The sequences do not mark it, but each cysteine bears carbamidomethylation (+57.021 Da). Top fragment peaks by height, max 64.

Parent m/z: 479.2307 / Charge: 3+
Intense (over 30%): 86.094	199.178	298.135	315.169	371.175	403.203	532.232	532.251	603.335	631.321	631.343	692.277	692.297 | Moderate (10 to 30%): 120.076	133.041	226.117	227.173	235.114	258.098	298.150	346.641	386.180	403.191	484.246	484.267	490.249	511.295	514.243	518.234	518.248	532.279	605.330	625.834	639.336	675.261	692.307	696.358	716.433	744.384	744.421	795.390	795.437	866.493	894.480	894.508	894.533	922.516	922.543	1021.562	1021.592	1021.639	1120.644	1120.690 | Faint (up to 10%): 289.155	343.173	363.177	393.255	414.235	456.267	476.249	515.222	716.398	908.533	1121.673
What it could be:
1) LPCIFICENNR, high
Modified residues: only the fixed ones
Monoisotopic mass: 1434.6748 Da
Mass error: -3.1 ppm
Intensity explained: 40%
Organism: Homo sapiens
Order not fixed by the main ion series: L1-C3, N9-R11
Annotation:
86.094: imm L/I
343.173: a3
346.641: y5²⁺
371.175: b3
386.180: y3-NH3
403.191: y6²⁺
403.203: y3
456.267: a4
484.267: b4
514.243: y4-H2O
515.222: y4-NH3
532.251: y4
603.335: a5
631.321: b5
675.261: y5-NH3
692.277: y5
744.421: b6

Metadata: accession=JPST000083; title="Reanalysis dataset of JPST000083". organism=Homo sapiens. The digestion used trypsin. What were the spectra measured on? TripleTOF 5600.